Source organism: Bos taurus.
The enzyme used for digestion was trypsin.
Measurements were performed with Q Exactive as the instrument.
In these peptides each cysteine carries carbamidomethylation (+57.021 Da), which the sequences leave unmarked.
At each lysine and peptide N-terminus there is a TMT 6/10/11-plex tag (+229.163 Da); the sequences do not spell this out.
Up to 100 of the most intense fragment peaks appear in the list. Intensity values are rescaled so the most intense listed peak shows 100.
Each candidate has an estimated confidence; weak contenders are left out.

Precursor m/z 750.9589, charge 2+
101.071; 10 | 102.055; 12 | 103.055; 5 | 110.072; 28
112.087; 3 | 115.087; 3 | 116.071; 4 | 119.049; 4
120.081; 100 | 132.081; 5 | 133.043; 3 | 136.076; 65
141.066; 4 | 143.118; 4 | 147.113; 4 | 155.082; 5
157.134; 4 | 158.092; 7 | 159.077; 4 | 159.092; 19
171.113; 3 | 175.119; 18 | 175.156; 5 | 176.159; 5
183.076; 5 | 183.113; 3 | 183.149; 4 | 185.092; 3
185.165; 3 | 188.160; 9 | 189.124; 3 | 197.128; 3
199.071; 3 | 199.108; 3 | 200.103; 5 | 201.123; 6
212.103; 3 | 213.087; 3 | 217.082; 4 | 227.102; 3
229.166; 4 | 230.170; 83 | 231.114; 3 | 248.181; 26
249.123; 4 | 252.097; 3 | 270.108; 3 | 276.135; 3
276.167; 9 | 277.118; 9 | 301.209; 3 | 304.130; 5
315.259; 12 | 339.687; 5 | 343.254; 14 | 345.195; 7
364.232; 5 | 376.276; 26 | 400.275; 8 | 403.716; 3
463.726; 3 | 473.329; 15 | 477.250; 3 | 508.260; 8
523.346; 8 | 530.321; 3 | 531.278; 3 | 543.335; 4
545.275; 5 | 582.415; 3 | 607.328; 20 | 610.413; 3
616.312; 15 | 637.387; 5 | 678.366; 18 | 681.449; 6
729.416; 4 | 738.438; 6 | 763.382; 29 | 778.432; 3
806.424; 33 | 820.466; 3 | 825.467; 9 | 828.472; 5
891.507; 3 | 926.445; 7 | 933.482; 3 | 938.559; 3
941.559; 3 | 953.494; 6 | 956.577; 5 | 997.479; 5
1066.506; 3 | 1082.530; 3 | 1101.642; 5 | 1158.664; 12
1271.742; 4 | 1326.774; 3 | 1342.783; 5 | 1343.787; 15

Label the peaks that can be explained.
- y1 +R, 175.12
- y8, 820.47
- y9 +A, 891.51
- y11 +PL, 1101.64
- y12 +G, 1158.66
- b1 +L, 343.25
- b2 +G, 400.28
- b4 +PL, 610.41
- b5 +A, 681.45
- b8 +FAG, 956.58
- y1-NH3, 158.09
- b8-H2O, 938.56
- a1, 315.26
- a4, 582.42
- int FAG, 276.14
- immonium R-NH3, 112.09
- immonium F, 120.08
- whole tag, 230.17

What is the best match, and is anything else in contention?
* LGPLAFAGLSGLR, 99%